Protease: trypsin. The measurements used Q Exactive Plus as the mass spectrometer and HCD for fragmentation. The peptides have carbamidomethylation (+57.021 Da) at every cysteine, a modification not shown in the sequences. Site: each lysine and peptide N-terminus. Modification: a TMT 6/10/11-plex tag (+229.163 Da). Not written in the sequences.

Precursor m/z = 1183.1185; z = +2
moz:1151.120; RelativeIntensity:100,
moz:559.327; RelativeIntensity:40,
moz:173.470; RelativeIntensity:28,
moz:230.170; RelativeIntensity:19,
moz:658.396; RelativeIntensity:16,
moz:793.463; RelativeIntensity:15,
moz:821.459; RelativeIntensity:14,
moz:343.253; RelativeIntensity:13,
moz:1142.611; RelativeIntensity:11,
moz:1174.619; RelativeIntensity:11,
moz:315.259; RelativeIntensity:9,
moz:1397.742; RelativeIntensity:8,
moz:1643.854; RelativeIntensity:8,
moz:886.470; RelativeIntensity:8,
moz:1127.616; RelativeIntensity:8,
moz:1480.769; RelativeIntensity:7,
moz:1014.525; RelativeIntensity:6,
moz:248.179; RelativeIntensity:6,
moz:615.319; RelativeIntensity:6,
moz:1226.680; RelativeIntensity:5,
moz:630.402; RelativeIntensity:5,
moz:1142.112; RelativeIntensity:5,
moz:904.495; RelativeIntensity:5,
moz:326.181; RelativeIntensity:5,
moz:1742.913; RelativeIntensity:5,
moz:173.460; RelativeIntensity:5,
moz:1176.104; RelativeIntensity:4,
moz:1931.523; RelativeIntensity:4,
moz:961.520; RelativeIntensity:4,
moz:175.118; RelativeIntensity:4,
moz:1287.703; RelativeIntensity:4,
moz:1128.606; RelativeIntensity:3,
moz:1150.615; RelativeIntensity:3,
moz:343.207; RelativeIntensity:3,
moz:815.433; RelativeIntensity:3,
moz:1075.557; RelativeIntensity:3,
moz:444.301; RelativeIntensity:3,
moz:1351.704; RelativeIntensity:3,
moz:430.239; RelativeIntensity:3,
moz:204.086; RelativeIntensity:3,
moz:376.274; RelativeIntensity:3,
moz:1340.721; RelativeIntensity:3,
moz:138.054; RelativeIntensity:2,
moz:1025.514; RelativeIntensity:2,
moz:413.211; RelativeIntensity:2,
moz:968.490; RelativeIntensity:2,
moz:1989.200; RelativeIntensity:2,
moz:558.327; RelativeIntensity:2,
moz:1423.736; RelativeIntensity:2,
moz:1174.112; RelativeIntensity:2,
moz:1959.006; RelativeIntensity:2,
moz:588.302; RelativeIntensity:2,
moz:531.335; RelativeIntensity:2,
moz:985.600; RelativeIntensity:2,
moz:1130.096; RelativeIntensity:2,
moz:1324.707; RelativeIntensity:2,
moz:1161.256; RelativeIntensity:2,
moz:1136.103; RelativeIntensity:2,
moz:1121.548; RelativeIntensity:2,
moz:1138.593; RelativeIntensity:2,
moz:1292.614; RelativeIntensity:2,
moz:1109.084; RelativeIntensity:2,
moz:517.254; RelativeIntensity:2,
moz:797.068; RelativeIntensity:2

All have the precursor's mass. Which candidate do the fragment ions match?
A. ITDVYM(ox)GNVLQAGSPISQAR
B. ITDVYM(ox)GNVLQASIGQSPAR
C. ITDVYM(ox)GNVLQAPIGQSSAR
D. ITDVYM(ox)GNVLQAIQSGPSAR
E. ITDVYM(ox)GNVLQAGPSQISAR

Answer: B

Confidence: 99%
Fragment annotation:
precursor-64^2+: 1151.120
b3: 559.327
cleaved tag: 230.170
b4: 658.396
a5: 793.463
b5: 821.459
b1: 343.253
b9-64: 1174.619
a1: 315.259
y14: 1397.742
y16-64: 1643.854
y9: 886.470
y11: 1127.616
y10: 1014.525
y6: 615.319
y12: 1226.680
a4: 630.402
b6-64: 904.495
y3-17: 326.181
y17-64: 1742.913
b7-64: 961.520
y1: 175.118
b10-64: 1287.703
y3: 343.207
y8: 815.433
b8-64: 1075.557
b2: 444.301
b10: 1351.704
y4: 430.239
y13: 1340.721
b7: 1025.514
y4-17: 413.211
b6: 968.490
precursor-18^2+: 1174.112
a3: 531.335
b8-18: 1121.548